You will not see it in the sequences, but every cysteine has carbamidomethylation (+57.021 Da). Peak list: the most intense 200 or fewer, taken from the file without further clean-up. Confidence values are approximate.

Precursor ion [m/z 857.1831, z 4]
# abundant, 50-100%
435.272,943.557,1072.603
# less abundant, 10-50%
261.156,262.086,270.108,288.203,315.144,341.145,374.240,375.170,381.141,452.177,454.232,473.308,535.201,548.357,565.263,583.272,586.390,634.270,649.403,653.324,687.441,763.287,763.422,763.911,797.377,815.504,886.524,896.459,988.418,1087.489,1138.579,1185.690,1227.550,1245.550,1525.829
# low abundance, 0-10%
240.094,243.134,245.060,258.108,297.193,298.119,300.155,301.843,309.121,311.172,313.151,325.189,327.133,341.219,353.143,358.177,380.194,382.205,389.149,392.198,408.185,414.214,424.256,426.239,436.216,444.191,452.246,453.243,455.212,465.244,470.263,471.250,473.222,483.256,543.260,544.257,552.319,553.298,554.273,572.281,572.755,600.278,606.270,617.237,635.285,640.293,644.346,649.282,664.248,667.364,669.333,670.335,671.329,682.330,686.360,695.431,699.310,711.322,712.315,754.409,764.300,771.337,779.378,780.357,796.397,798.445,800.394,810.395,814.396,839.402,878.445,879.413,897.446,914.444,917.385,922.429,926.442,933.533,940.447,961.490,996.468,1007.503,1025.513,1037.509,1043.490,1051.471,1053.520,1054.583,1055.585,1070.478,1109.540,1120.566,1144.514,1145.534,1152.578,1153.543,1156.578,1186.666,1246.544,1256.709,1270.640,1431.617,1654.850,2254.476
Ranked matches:
#1 NM[Oxidation]LCVEPGAVGTWQVLEPGDALEGAQTIVLGGK: high
Chemical formula: C149H241N39O49S2; Monoisotopic mass: 3424.7007 Da; Intensity explained: 59%; Bond coverage: 23 of 32; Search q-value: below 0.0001; From protein: Glucose-6-phosphate 1-epimerase (SMACR_04833, A0A8S8ZRA4); Residues: 312-344; Taxon: Sordaria macrospora; Residues the ladder does not order: N1-M2, E6-G8, Q14-L16, P18-D20, G31-K33
Annotation:
261.156 → y3 +GGK
374.240 → y4 +L
473.308 → y5 +V
586.390 → y6 +I
687.441 → y7 +T
815.504 → y8 +Q
886.524 → y9 +A
943.557 → y10 +G
1072.603 → y11 +E
1185.690 → y12 +L
1256.709 → y13 +A
1525.829 → y16 +PGD
763.422 → y16²⁺
1654.850 → y17 +E
262.086 → b2 +NM[Oxidation]
375.170 → b3 +L
535.201 → b4 +C
634.270 → b5 +V
917.385 → b8 +EPG
988.418 → b9 +A
1087.489 → b10 +V
1144.514 → b11 +G
1245.550 → b12 +T
1431.617 → b13 +W
1054.583 → y11-H2O
754.409 → y16-H2O²⁺
245.060 → b2-NH3
311.172 → b3-CH4SO
617.237 → b5-NH3
699.310 → b6-CH4SO
1070.478 → b10-NH3
1227.550 → b12-H2O
606.270 → a5
243.134 → internal LE
258.108 → internal EGA
270.108 → internal PGD
300.155 → internal DAL
315.144 → internal WQ
325.189 → internal PGAV
341.145 → internal PGDA
341.219 → internal QVL
389.149 → internal CVE
414.214 → internal WQV
454.232 → internal PGDAL
470.263 → internal QVLE
483.256 → internal PGAVGT
583.272 → internal PGDALE
1055.585 → y11-H2O isotope
1246.544 → b12 isotope

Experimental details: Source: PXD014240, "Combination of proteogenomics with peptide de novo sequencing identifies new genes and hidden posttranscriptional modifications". The specimen is from Sordaria macrospora. Experimental condition: strain: R19027 (wild type); genotype: wild type; genome: PRJNA391581; material: mycelium; time: 7 days; medium: BMM liquid medium; method: trypsin digestion, pH 8. Digested with trypsin.